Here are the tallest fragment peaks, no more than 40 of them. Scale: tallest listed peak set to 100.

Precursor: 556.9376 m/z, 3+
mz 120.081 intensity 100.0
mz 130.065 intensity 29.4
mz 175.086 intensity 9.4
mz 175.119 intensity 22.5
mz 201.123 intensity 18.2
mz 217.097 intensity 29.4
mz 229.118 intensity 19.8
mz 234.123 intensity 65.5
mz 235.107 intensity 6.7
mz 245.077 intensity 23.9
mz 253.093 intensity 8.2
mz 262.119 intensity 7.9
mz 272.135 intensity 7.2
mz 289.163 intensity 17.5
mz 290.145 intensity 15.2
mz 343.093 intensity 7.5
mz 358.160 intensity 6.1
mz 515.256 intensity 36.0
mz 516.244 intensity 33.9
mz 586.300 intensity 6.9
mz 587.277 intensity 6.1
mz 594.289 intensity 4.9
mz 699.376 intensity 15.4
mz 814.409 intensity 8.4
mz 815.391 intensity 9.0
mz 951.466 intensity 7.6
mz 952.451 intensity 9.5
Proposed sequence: NFDEIVHDLAPENR (confidence 99%)
Mods: none | Chemical formula: C72H109N21O25 | Precursor error: +0.4 ppm | Explained intensity: 70% | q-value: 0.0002 | Organism: Escherichia coli | Order not shown by the fragments: N1-F2, D3-V6, P11-E12
Assigned peaks: {"120.081": "Imm-F", "175.119": "y1", "201.123": "internal DL-CO", "229.118": "internal DL", "234.123": "a2", "245.077": "internal DE", "253.093": "internal HD", "262.119": "b2", "272.135": "y2-NH3", "289.163": "y2", "358.160": "internal DEI", "515.256": "y4", "586.300": "y5", "699.376": "y6", "814.409": "y7", "951.466": "y8"}

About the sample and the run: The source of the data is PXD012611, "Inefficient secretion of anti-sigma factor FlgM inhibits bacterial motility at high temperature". The sample is from Escherichia coli. The sample: run type: fraction series; material: cells; pool: peptides of all growth temperatures (37°C and 42°C); extract: high pH reversed-phase peptide fraction. Digested with trypsin. Instrument for these spectra: Q Exactive.